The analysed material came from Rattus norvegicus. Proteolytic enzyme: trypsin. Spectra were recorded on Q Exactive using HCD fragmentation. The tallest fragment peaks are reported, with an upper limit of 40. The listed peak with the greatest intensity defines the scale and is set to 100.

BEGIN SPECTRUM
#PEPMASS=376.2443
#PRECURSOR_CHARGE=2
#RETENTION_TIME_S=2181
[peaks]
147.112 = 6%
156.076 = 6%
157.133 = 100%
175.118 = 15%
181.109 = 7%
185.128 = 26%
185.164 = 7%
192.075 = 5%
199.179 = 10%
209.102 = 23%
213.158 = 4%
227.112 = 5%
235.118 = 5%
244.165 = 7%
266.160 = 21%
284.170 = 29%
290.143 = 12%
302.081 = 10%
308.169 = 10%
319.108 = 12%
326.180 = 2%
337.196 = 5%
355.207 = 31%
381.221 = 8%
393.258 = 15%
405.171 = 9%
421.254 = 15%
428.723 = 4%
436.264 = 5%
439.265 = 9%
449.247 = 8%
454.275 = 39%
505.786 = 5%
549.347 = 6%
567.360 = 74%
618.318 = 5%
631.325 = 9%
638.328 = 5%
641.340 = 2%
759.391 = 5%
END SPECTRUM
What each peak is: {"y1 +K": 147.112, "y2 +H": 284.170, "y3 +A": 355.207, "y4 +V": 454.275, "y5 +I": 567.360, "b2 +AI": 185.128, "y2-H2O": 266.160, "y3-H2O": 337.196, "y4-H2O": 436.264, "a2": 157.133, "int(AH-CO)": 181.109, "int(IV-CO)": 185.164, "int(AH)": 209.102, "int(IV)": 213.158, "int(VAH)": 308.169, "int(IVAH)": 421.254}
Putative peptide: AIIVAHK (prob. 0.99)
Modifications: none; Chemical formula: C35H62N10O8; Theoretical neutral mass: 750.4752 Da; Share of listed intensity explained: 69%; Protein match: Senataxin (Setx, A0A8I5ZYQ6); Protein positions: 1503-1509; Taxon: Rattus norvegicus; Neutral mass: 750.474 Da; Order taken from the database: A1-I2